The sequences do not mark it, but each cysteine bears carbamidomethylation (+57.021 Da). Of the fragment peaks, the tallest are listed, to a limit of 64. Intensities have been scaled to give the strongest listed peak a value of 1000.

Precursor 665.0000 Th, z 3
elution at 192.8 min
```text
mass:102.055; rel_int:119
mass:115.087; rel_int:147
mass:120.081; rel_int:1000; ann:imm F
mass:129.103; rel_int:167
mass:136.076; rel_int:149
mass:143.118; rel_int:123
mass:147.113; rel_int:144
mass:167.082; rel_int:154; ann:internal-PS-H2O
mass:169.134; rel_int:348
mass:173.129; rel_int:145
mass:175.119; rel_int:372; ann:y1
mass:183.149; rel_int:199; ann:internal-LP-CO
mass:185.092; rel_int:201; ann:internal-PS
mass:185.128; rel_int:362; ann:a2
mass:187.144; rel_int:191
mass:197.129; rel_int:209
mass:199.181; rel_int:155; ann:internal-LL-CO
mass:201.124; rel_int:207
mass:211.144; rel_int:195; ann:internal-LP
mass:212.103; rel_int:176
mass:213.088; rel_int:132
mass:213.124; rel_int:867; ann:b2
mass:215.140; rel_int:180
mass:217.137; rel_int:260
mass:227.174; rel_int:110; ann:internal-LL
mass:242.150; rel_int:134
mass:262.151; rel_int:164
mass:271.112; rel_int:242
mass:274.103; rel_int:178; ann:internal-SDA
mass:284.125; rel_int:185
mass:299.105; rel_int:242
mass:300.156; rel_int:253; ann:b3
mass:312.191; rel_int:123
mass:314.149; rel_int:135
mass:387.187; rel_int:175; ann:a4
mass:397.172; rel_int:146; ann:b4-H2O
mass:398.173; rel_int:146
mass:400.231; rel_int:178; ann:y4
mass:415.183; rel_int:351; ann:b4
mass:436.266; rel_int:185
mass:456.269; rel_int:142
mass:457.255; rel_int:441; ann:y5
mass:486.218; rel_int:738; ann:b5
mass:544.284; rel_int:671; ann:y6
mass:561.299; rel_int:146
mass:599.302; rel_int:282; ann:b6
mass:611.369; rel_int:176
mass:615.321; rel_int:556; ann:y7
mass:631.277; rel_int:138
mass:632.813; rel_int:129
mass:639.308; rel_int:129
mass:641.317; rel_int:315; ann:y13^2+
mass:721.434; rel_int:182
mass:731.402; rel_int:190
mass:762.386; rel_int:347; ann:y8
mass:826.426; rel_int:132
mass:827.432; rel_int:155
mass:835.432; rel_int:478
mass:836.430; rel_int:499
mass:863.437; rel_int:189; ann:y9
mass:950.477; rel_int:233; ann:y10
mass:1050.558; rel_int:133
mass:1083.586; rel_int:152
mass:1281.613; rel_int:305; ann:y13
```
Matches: {"[+42.0106]-AVSDALLPSFSTFASGPAGR": 0.90}
Modifications: acetylation on the N-terminus; Chemical formula: C89H137N23O29; Theoretical neutral mass: 1991.9953 Da; Error: -8.6 ppm; Share of listed intensity explained: 56%; Cleavages seen: 14 of 19; From protein: Krueppel-like factor 4 (KLF4, O43474); Location: 11-30; Taxon: Homo sapiens; Neutral mass: 1991.978 Da

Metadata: The sample under study is from Homo sapiens. Sample details: material: prostate tissue, formalin-fixed paraffin-embedded; method: Super-SILAC spike-in standard, SAX fractionation, Q Exactive; extract: whole cell protein extract, FASP digest. For these spectra the fragmentation method was HCD.